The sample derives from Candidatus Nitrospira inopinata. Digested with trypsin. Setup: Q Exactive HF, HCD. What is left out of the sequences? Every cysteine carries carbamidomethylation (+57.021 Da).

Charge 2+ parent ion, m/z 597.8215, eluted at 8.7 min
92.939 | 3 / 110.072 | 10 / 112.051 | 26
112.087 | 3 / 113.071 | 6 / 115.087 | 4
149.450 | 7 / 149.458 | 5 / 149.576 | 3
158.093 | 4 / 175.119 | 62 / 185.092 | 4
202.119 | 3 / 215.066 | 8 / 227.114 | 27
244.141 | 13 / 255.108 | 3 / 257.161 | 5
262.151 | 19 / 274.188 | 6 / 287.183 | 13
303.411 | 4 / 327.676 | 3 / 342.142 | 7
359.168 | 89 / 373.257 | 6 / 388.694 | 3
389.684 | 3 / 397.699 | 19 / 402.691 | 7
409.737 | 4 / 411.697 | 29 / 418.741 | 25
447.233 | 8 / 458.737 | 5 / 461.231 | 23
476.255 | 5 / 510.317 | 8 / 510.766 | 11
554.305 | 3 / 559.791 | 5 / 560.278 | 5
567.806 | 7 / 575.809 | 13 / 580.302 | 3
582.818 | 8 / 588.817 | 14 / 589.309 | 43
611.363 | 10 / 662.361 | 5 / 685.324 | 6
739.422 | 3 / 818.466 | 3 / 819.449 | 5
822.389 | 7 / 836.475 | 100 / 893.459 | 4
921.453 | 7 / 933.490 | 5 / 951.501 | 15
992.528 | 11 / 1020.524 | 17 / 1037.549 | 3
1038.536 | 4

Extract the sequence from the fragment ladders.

A precursor at m/z 597.8215 with charge 2+ means a neutral mass of 1193.628 Da.

The y series is read from the C-terminus and starts from water plus a proton (19.018):
y1 175.119: +156.101 = R
y2 274.188: +99.069 = V
y3 373.257: +99.069 = V
y4 510.317: +137.060 = H
y5 611.363: +101.046 = T
y6 739.422: +128.059 = Q
y7 836.475: +97.053 = P
y8 951.501: +115.026 = D
Subtract the last y ion from the whole peptide (MH+): 243.13 = a gap, perhaps D + K, or R + S

b ladder, starting at 1.007 for a proton, read from the N-terminus:
b2 244.141: +243.134 = a gap, perhaps D + K, or R + S
b3 359.168: +115.027 = D
b? 685.324: +326.156 = an unresolved gap
b? 822.389: +137.065 = H
b? 921.453: +99.064 = V
b? 1020.524: +99.071 = V
From the last b ion to the whole peptide (MH+ - H2O): 156.10 = R

Together the steps give (243.134 Da)DPQTHVVR, with each open stretch written as its mass.

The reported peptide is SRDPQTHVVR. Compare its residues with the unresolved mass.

SR weighs 243.133, for the gap of 243.134.
The peptide's calculated mass is 1193.627 Da.

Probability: 99%
Matched peaks:
mz,ion
836.475,y7
359.168,b3
175.119,y1
589.309,prec-NH3 2+
411.697,b7 2+
227.114,b2-NH3
418.741,y7 2+
461.231,b8 2+
1020.524,b9
951.501,y8
588.817,prec-H2O 2+
244.141,b2
992.528,a9
510.766,b9 2+
611.363,y5
110.072,Imm-H
510.317,y4
921.453,b8
822.389,b7
402.691,b7-H2O 2+
342.142,b3-NH3
685.324,b6
373.257,y3
274.188,y2
662.361,int PQTHVV
476.255,y8 2+
933.490,y8-H2O
257.161,y2-NH3
819.449,y7-NH3
893.459,a8
409.737,y7-H2O 2+
158.093,y1-NH3
739.422,y6
112.087,Imm-R-NH3
818.466,y7-H2O
554.305,y9 2+